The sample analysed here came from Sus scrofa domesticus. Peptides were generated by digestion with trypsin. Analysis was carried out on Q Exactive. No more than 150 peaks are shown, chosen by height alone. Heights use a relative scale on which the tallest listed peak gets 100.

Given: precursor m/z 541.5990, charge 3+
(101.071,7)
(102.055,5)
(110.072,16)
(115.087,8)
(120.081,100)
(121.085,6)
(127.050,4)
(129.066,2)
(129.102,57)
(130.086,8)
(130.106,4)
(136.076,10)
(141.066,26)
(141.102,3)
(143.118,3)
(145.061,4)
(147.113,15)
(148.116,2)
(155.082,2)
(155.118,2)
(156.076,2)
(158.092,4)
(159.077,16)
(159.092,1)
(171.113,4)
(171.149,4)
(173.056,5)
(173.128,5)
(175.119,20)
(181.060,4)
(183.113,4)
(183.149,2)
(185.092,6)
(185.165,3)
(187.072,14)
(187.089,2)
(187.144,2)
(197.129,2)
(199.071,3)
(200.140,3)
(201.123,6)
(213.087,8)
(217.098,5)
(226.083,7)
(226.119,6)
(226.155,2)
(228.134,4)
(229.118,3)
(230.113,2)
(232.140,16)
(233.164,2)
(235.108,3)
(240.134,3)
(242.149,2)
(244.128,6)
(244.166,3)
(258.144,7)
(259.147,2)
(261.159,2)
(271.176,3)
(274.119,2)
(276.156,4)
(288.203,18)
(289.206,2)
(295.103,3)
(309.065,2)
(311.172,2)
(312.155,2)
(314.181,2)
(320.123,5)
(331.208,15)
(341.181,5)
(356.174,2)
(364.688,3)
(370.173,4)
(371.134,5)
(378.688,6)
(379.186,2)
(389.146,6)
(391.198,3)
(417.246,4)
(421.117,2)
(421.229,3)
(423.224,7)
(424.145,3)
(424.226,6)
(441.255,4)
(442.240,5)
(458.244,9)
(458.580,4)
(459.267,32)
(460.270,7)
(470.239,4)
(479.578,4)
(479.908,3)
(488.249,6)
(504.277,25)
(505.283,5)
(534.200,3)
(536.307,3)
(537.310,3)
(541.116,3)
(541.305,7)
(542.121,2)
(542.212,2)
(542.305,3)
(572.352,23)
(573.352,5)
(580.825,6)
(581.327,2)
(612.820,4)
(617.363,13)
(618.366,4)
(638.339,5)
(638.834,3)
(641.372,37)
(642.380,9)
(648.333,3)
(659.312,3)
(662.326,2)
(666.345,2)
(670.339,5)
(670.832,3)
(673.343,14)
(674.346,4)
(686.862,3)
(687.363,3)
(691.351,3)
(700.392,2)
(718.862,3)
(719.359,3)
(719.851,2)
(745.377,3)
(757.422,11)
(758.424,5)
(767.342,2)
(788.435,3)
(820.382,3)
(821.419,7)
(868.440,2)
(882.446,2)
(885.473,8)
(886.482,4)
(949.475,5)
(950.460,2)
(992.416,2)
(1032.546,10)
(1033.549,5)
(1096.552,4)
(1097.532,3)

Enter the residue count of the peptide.
A total of 14 residues.

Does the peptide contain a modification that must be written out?
Yes, the peptide carries oxidation on M9.

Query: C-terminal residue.
The residue is arginine (R).

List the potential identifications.
ADPDKFQGM[Oxidation]ISELR, 99%

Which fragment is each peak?
Imm-Q	101.071
Imm-E	102.055
Imm-F	120.081
Imm-F iso1	121.085
y1-NH3	158.092
a2	159.077
y1	175.119
b2	187.072
y4-NH3 2+	244.128
y2-NH3	271.176
y2	288.203
y2 iso1	289.206
int. PDK	341.181
int. DKF	391.198
y3	417.246
y12 3+	479.578
y12 3+ iso1	479.908
int. PDKF	488.249
y4	504.277
y4 iso1	505.283
y10-CH4SO 2+	580.825
y10-CH4SO 2+ iso1	581.327
y10 2+	612.820
y5	617.363
y5 iso1	618.366
y11-CH4SO 2+	638.339
y11 2+	670.339
y12-CH4SO 2+	686.862
y12-CH4SO 2+ iso1	687.363
y12 2+	718.862
y12 2+ iso1	719.359
y7-CH4SO	757.422
y7-CH4SO iso1	758.424
y7	821.419
y8	949.475
y9-CH4SO	1032.546
y9-CH4SO iso1	1033.549
y9	1096.552